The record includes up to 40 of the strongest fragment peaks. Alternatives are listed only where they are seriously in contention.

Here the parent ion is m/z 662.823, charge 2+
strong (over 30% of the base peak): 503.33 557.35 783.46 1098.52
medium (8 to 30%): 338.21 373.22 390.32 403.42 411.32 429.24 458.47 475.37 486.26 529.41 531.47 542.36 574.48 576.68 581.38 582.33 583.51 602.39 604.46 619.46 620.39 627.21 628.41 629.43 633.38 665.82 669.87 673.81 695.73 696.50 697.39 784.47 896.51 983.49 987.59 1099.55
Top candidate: LIDSLSDQDYR
Estimated probability: 99%
Lower-ranked matches: none found
Modified residues: none | Formula: C56H89N15O22 | Calculated monoisotopic mass: 1323.6307 Da | Intensity explained: 44% | Cleavages seen: 7 of 10 | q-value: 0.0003 | Protein match: NADP-dependent oxidoreductase domain-containing protein (A0A3B6AYR2) | Protein positions: 223-233
Peak annotations:
m/z 338.21: y2
m/z 581.38: y4
m/z 696.50: y5
m/z 783.46: y6
m/z 896.51: y7
m/z 983.49: y8
m/z 1098.52: y9
m/z 429.24: b4
m/z 542.36: b5
m/z 987.59: b9
m/z 411.32: b4-H2O
m/z 697.39: y5 iso1
m/z 784.47: y6 iso1
m/z 1099.55: y9 iso1

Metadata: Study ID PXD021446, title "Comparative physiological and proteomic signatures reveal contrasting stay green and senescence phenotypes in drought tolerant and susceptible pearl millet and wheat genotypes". Organisms in this study: Triticum aestivum and [Pennisetum] glaucum subsp. monodii. Experimental condition: extract: total protein, SDS-PAGE pre-fractionated, in-gel tryptic digest. Proteins were subjected to digestion with trypsin. Acquisition details: instrument LTQ Orbitrap Elite, fragmentation CID. Fragments were measured at unit resolution, so match them within 0.5 m/z.